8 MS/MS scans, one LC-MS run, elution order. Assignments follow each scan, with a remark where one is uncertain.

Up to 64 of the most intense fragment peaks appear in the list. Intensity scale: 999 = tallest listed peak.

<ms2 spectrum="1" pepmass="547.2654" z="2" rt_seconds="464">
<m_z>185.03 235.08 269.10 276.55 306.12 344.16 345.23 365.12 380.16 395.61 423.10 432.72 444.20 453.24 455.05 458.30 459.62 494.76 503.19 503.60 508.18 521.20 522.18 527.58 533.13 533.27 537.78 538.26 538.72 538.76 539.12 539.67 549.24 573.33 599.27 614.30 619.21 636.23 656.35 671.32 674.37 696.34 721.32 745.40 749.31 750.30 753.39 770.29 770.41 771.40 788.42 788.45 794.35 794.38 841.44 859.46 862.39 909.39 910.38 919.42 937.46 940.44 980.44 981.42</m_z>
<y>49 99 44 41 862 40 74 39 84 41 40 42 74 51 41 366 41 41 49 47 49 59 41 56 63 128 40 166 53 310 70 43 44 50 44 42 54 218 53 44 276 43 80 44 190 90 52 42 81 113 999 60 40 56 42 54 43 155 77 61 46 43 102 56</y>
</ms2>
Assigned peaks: 235.08 -> b2, 306.12 -> b3, 345.23 -> y3, 444.20 -> NTDL internal, 458.30 -> y4, 503.19 -> b5-H2O, 521.20 -> b5, 538.26 -> p-H2O++, 538.76 -> p-NH3++, 573.33 -> y5, 619.21 -> b6-NH3, 636.23 -> b6, 674.37 -> y6, 721.32 -> a7, 749.31 -> b7, 770.41 -> y7-H2O, 771.40 -> y7-NH3, 788.42 -> y7, 841.44 -> y8-H2O, 859.46 -> y8, 862.39 -> b8, 919.42 -> b9
Assignment: HD[-18.0106]ANTDLIGR
Confidence: good, 85%
Competing matches: something unlisted [speculative, 15%]
Modifications: dehydration on D2 | Backbone bonds with an ion: 8 of 9 | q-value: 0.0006 | Stretches of unproven order: H1-D2

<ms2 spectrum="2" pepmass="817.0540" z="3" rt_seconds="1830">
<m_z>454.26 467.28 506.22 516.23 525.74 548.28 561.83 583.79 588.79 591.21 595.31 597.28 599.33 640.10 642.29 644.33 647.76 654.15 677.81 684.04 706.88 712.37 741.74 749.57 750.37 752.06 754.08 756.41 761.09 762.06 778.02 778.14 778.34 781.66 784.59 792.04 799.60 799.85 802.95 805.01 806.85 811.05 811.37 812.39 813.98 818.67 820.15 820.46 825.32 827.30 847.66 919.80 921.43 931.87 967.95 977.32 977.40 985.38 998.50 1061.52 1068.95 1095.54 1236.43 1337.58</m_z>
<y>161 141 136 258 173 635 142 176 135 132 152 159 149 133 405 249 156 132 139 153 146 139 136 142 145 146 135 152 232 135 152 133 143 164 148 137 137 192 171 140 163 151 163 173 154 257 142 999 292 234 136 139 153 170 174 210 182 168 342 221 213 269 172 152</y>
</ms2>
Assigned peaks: 516.23 -> y4, 548.28 -> y9++, 583.79 -> y10++, 642.29 -> b12++, 644.33 -> y5, 677.81 -> b13++, 712.37 -> y13++, 811.05 -> p-H2O+++, 811.37 -> p-NH3+++, 998.50 -> y8, 1095.54 -> y9, 1337.58 -> b13-NH3
Assignment: SNQAC[+57.0215]QHLSGLSAPPWAKPEDR
Confidence: fair, 65%
Competing matches: something unlisted [speculative, 35%]

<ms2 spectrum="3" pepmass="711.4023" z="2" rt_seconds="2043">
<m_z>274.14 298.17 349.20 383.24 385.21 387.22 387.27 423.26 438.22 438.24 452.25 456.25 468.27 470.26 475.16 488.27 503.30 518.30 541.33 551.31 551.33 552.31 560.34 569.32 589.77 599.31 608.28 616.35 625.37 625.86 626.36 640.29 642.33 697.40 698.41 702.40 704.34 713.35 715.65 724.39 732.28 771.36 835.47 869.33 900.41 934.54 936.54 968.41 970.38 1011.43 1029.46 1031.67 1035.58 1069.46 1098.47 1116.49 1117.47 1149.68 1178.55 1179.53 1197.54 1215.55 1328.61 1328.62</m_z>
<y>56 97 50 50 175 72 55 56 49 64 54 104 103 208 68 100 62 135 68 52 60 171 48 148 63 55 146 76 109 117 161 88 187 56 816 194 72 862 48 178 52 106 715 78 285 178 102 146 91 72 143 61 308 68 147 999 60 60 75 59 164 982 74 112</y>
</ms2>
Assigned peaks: 274.14 -> b3, 387.22 -> b4, 387.27 -> y3, 470.26 -> b5-H2O, 488.27 -> b5, 518.30 -> y9++, 569.32 -> b6-H2O, 616.35 -> y11-H2O++, 625.37 -> y11++, 698.41 -> y6, 702.40 -> p-H2O++, 724.39 -> b7, 835.47 -> y7, 934.54 -> y8, 1035.58 -> y9
Assignment: TATLTVHPVDVLR
Confidence: firm, 99%
Competing matches: none close
Modifications: none | Backbone bonds with an ion: 7 of 12 | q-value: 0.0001 | Stretches of unproven order: T1-A2, P8-D10, V11-R13

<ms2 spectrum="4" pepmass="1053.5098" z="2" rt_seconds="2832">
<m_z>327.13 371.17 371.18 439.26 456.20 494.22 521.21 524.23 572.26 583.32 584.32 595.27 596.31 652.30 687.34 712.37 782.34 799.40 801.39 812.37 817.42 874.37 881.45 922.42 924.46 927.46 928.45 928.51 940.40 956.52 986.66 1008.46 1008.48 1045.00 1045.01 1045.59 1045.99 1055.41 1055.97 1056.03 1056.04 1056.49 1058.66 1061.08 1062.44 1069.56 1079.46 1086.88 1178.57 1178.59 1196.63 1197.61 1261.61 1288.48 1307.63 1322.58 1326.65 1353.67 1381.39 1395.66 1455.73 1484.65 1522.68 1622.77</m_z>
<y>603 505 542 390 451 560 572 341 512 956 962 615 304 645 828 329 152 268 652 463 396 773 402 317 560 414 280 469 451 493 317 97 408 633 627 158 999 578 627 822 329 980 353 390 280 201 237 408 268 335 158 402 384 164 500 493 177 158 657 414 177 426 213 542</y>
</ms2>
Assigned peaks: 371.17 -> b3, 583.32 -> b5, 584.32 -> b5 isotope, 652.30 -> y5, 712.37 -> b6, 799.40 -> b7, 924.46 -> y16++, 927.46 -> b8, 1008.48 -> y8, 1178.59 -> y10, 1196.63 -> b11
Assignment: C[+57.0215]PLLVESQGLVQEQYEGR with an M+1 precursor
Confidence: tentative, 60%
Competing matches: C[+57.0215]PLLVESQ[+0.9840]GLVQEQYEGR [tentative, 40%]
The extra dalton could be deamidation or an isotope peak.

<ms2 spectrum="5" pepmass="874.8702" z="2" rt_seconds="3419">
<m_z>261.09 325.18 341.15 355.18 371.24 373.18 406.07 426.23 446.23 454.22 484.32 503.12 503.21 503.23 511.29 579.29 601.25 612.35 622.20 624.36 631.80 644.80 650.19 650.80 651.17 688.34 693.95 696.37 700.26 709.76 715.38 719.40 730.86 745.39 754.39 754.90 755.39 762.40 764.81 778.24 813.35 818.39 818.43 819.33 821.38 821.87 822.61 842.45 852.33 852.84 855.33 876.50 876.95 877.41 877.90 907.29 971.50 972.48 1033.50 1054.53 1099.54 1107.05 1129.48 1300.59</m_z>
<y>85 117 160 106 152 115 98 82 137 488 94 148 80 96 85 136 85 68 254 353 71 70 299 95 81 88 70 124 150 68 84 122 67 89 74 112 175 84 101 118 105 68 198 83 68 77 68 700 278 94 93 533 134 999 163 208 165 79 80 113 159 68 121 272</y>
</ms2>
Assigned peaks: 371.24 -> y3, 406.07 -> b3, 484.32 -> y4, 503.12 -> b4, 622.20 -> a5, 650.19 -> b5, 745.39 -> y6, 778.24 -> b6, 842.45 -> y7, 907.29 -> b7, 971.50 -> y8, 1099.54 -> y9
Assignment: C[+39.9949]M[+15.9949]DPFQEPC[+57.0215]TLPVR
Confidence: fair, 75%
Competing matches: something unlisted [speculative, 25%]

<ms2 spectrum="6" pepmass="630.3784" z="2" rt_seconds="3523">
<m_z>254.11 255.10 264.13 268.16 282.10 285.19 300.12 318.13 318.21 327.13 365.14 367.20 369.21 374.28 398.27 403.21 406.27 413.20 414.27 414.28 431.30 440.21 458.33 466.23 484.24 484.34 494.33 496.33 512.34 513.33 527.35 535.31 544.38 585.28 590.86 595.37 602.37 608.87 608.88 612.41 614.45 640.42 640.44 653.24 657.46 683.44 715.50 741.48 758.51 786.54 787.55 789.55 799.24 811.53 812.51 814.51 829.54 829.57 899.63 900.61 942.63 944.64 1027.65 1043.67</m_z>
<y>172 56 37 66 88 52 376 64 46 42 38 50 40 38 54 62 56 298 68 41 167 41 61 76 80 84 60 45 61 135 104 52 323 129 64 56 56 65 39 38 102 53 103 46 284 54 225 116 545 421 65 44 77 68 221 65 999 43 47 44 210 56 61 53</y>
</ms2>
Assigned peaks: 285.19 -> LK[+43.0058] internal, 300.12 -> b3-H2O, 318.13 -> b3, 318.21 -> y2, 398.27 -> LLK[+43.0058] internal, 406.27 -> y7-H2O++, 413.20 -> b4-H2O, 414.27 -> y3-NH3, 431.30 -> y3, 484.24 -> b5-H2O, 513.33 -> y9-H2O++, 527.35 -> y4-NH3, 544.38 -> y4, 585.28 -> b6-H2O, 640.44 -> y5-NH3, 657.46 -> y5, 741.48 -> y6-NH3, 758.51 -> y6, 811.53 -> y7-H2O, 812.51 -> y7-NH3, 829.54 -> y7, 942.63 -> y8, 1043.67 -> y9
Assignment: DTTIATILLK[+43.0058]K
Confidence: tentative, 45%
Competing matches: DTTLATILLK[+43.0058]K [tentative, 45%]
The I/L forms fit the peaks equally well.

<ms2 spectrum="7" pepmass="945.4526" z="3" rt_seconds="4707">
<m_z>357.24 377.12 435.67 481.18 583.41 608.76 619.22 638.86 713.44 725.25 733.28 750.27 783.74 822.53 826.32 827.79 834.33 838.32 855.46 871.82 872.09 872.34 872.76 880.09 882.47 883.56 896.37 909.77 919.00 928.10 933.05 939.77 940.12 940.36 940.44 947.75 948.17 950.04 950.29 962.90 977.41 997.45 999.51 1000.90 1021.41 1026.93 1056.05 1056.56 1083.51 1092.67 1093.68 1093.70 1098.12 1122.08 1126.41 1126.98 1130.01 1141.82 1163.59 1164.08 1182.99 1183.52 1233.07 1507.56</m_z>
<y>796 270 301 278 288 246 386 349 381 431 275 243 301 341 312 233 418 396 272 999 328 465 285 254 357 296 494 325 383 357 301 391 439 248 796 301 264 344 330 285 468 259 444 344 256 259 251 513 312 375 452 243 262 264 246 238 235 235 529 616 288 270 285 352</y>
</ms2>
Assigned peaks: 357.24 -> y3, 583.41 -> y5, 725.25 -> b6, 838.32 -> b7, 871.82 -> b15++, 872.09 -> y23+++, 919.00 -> y17++, 939.77 -> p-NH3+++, 1092.67 -> y10, 1093.68 -> y10 isotope, 1126.41 -> b10, 1163.59 -> y21++, 1182.99 -> b21++
Assignment: YGQC[+57.0215]SEIC[+57.0215]GANHSFMPIVAELIPLK
Confidence: good, 90%
Competing matches: none close
Modifications: carbamidomethylation on C4 and carbamidomethylation on C8 | Backbone bonds with an ion: 10 of 24 | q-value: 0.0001 | Stretches of unproven order: Y1-G2, Q3-C4, S5-E6, G9-A10, N11-M15, P16-E20, P23-K25

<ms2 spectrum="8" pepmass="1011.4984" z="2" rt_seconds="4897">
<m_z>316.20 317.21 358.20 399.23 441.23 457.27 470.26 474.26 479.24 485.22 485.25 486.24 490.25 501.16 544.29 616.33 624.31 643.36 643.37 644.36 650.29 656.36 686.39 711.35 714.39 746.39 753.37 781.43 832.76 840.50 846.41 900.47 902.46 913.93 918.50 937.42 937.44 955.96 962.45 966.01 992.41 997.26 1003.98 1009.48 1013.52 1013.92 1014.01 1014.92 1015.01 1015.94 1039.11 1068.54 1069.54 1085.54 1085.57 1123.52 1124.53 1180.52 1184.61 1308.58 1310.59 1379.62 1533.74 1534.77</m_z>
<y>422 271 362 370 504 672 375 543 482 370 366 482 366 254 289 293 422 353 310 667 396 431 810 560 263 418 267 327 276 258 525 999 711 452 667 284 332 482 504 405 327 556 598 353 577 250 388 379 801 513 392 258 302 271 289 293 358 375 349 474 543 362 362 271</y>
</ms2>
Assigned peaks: 317.21 -> y3, 457.27 -> b4, 624.31 -> y5, 643.36 -> b5, 686.39 -> a6, 714.39 -> b6, 900.47 -> b7, 937.44 -> y8, 1085.54 -> b9, 1308.58 -> y11, 1379.62 -> y12
Assignment: VPFLWAWNAPSEFC[+57.0215]LGK
Confidence: firm, 99%
Competing matches: none close
Modifications: carbamidomethylation on C14 | Backbone bonds with an ion: 7 of 16 | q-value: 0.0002 | Stretches of unproven order: V1-L4, N8-A9, P10-E12, F13-C14, L15-K17

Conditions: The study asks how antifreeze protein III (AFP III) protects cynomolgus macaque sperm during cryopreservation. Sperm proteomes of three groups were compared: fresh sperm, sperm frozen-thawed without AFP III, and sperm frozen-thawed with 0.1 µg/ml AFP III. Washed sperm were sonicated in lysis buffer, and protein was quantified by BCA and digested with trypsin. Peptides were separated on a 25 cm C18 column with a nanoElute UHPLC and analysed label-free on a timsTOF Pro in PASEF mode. Recorded for this sample: organism: Macaca fascicularis; material: sperm. Digestion enzyme: trypsin. Measurements were performed with timsTOF Pro as the instrument.